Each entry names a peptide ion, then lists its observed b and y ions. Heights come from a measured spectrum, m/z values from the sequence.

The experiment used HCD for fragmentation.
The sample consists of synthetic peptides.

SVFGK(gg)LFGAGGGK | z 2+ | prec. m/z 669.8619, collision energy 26
- 576.812=999 = y11(2+)
- 1005.548=250 = y10
- 706.388=220 = y8
- 593.304=190 = y7
- 1152.616=170 = y11
- 446.236=160 = y6
- 187.108=120 = b2
- 503.277=90 = y10(2+)
- 633.336=80 = b5
- 746.420=80 = b6
- 893.488=80 = b7
- 318.177=70 = y4
- 948.526=70 = y9
- 334.176=50 = b3
- 474.767=40 = y9(2+)
- 1021.547=40 = b9
- 389.214=30 = y5
- 626.346=30 = y12(2+)
- 204.134=20 = y2
- 261.156=20 = y3
- 391.198=20 = b4
- 950.509=20 = b8
- 1078.568=20 = b10
- 147.113=10 = y1
- 1135.589=10 = b11
- 1192.611=10 = b12

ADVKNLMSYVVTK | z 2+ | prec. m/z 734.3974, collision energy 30
- 940.517=999 = y8
- 827.433=809 = y7
- 248.160=480 = y2
- 641.362=460 = b6
- 696.393=410 = y6
- 591.831=370 = y10(2+)
- 347.229=350 = y3
- 528.278=230 = b5
- 1182.655=220 = y10
- 147.113=170 = y1
- 446.297=140 = y4
- 609.361=110 = y5
- 286.140=100 = b3
- 187.071=80 = b2
- 772.402=70 = b7
- 1022.498=50 = b9
- 1121.566=50 = b10
- 859.434=40 = b8
- 1220.634=40 = b11
- 414.235=20 = b4
- 1281.724=20 = y11

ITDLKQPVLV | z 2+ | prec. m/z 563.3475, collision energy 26
- 895.525=999 = b8
- 231.170=599 = y2
- 911.556=490 = y8
- 215.139=340 = b2
- 448.266=320 = b8(2+)
- 699.404=310 = b6
- 398.732=290 = b7(2+)
- 1012.604=230 = y9
- 1008.609=220 = b9
- 504.808=170 = b9(2+)
- 118.086=130 = y1
- 330.166=130 = b3
- 683.445=120 = y6
- 427.292=110 = y4
- 796.529=90 = y7
- 443.250=80 = b4
- 555.350=60 = y5
- 571.345=60 = b5
- 350.205=20 = b6(2+)
- 506.806=20 = y9(2+)

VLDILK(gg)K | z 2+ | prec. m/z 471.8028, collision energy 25
- 730.446=999 = y5
- 213.160=310 = b2
- 502.335=190 = y3
- 843.530=160 = y6
- 328.187=150 = b3
- 615.419=130 = y4
- 389.251=80 = y2
- 422.269=80 = y6(2+)
- 441.271=30 = b4
- 147.113=20 = y1
- 554.355=10 = b5
- 796.493=10 = b6

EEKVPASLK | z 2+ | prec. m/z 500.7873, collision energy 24
- 515.319=999 = y5
- 614.387=230 = y6
- 371.745=160 = y7(2+)
- 742.482=140 = y7
- 436.266=130 = y8(2+)
- 147.113=120 = y1
- 486.256=120 = b4
- 259.092=60 = b2
- 260.197=40 = y2
- 347.229=40 = y3
- 387.187=30 = b3
- 854.462=30 = b8
- 418.266=20 = y4
- 741.378=10 = b7

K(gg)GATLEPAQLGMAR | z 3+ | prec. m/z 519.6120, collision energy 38
- 434.218=999 = y4
- 547.302=729 = y5
- 675.361=669 = y6
- 714.378=659 = b6
- 843.451=450 = y8
- 746.398=420 = y7
- 585.336=320 = b5
- 175.119=290 = y1
- 472.251=190 = b4
- 371.204=140 = b3
- 422.229=100 = y8(2+)
- 246.156=80 = y2
- 882.468=80 = b8
- 377.197=70 = y3
- 300.167=50 = b2
- 338.184=20 = y6(2+)
- 972.493=20 = y9

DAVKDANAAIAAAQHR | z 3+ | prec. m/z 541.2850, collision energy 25
- 653.348=999 = y6
- 582.311=689 = y5
- 856.416=569 = b9
- 428.712=450 = b9(2+)
- 511.274=400 = y4
- 393.193=370 = b8(2+)
- 485.254=340 = b10(2+)
- 327.178=310 = y6(2+)
- 766.432=290 = y7
- 520.772=280 = b11(2+)
- 383.720=260 = y7(2+)
- 785.379=240 = b8
- 668.858=230 = y13(2+)
- 440.236=160 = y3
- 604.810=140 = y12(2+)
- 291.659=130 = y5(2+)
- 714.342=130 = b7
- 556.291=110 = b12(2+)
- 312.178=100 = y2
- 187.071=70 = b2
- 419.238=70 = y8(2+)
- 969.500=70 = b10
- 175.119=60 = y1
- 357.674=60 = b7(2+)
- 286.140=50 = b3
- 718.392=50 = y14(2+)
- 837.469=50 = y8
- 256.140=40 = y4(2+)
- 547.297=40 = y11(2+)
- 724.368=30 = b15(2+)
- 454.757=20 = y9(2+)
- 529.262=20 = b5
- 591.809=20 = b13(2+)
- 600.299=20 = b6
- 1040.537=20 = b11
- 511.778=10 = y10(2+)

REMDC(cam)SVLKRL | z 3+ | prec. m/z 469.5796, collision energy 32
- 529.382=999 = y4
- 532.218=649 = b4
- 416.298=569 = y3
- 779.281=410 = b6
- 628.450=310 = y5
- 715.482=220 = y6
- 692.249=210 = b5
- 438.260=140 = y7(2+)
- 417.191=130 = b3
- 878.349=120 = b7
- 265.195=90 = y4(2+)
- 288.203=80 = y2
- 286.151=70 = b2
- 314.729=60 = y5(2+)
- 358.245=40 = y6(2+)
- 266.613=30 = b4(2+)
- 875.513=30 = y7
- 346.628=20 = b5(2+)
- 625.815=10 = y10(2+)
- 990.540=10 = y8
- 991.434=10 = b8

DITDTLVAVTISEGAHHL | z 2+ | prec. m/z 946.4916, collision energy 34
- 1134.590=999 = y11
- 964.485=779 = y9
- 546.241=609 = b5
- 1233.659=609 = y12
- 1063.553=599 = y10
- 750.353=569 = y7
- 229.118=529 = b2
- 406.220=400 = y3
- 534.278=390 = y5
- 330.166=370 = b3
- 659.325=270 = b6
- 269.161=230 = y2
- 445.193=200 = b4
- 928.499=200 = b9
- 863.437=180 = y8
- 132.102=150 = y1
- 663.321=130 = y6
- 758.393=120 = b7
- 829.430=110 = b8

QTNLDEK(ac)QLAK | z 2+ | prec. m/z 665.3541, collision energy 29
- 873.468=999 = y7
- 1100.595=430 = y9
- 758.441=420 = y6
- 218.150=310 = y2
- 629.398=270 = y5
- 986.552=270 = y8
- 230.114=260 = b2
- 147.113=230 = y1
- 331.234=190 = y3
- 459.293=170 = y4
- 493.779=130 = y8(2+)
- 1201.642=90 = y10
- 344.156=80 = b3
- 457.241=40 = b4
- 1183.595=30 = b10
- 871.416=20 = b7
- 999.474=20 = b8
- 550.801=10 = y9(2+)
- 701.310=10 = b6